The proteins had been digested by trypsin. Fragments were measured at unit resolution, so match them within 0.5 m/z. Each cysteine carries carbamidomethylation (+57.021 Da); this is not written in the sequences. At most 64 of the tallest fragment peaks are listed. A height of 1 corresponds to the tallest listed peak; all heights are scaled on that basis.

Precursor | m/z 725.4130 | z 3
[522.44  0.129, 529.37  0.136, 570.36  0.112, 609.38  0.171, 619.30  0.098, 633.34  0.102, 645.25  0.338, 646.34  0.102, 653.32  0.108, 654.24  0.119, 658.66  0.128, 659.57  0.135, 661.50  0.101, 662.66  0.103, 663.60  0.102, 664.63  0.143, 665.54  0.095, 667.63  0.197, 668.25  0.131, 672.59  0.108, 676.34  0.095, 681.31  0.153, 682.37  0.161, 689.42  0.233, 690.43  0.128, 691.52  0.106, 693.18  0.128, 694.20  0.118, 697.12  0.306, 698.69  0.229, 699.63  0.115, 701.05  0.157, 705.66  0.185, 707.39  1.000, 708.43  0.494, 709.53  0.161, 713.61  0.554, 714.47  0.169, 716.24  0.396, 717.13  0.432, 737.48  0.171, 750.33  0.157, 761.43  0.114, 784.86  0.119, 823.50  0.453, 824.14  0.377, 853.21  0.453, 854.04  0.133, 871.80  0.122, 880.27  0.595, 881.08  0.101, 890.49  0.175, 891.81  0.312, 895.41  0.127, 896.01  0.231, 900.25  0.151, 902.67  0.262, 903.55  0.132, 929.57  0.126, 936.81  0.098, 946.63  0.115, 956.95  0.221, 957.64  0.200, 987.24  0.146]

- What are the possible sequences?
  NSTIIFPLPIDLLQSFISR [99%]

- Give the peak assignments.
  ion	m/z
y4	522.44
b5	529.37
y5	609.38
y11²⁺	645.25
b6	676.34
y6	737.48
y14²⁺	823.50
y15²⁺	880.27
y16²⁺	936.81
y17²⁺	987.24